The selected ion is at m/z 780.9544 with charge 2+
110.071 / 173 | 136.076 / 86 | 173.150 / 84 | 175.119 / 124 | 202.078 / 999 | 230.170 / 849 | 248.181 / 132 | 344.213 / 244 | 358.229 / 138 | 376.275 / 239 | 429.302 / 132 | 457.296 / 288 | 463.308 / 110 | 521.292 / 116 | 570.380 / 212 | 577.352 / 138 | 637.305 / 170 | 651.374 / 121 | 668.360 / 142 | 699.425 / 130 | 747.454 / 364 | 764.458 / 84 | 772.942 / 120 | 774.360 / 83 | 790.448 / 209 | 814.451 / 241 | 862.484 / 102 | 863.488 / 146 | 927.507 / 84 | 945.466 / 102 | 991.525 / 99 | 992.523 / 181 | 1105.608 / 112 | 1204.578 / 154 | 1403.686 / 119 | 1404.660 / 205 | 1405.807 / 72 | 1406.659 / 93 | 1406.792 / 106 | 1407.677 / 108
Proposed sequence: (+229.16)-NIIEN(+0.98)AVNSK(+229.16)
ID confidence: secure
Modified residues: a TMT 6/10/11-plex tag on the N-terminus, deamidation on N5 and a TMT 6/10/11-plex tag on K10
Calculated monoisotopic mass: 1559.8925 Da
Precursor error: +1.1 ppm
Bonds covered: 8 of 9
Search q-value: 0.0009
Fragment ions: cleaved tag 230.17, b1 344.21, y1 376.28, a2 429.30, b2 457.30, y2 463.31, b3 570.38, y3 577.35, b4 699.43, y5 747.45, b5 814.45, y6 862.48, y7 991.53

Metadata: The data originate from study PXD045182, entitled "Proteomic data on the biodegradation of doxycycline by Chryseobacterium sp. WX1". Organism of origin: Chryseobacterium sp. P567. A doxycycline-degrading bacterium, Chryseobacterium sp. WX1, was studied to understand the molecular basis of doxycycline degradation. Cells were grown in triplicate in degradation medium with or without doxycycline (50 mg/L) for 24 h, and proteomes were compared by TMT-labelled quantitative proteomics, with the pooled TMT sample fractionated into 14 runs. Sample details: strain: WX1; material: cells; time: 24 h; medium: doxycycline degradation medium. The protease here was trypsin. MS instrument: Orbitrap Exploris 480 | fragmentation: HCD.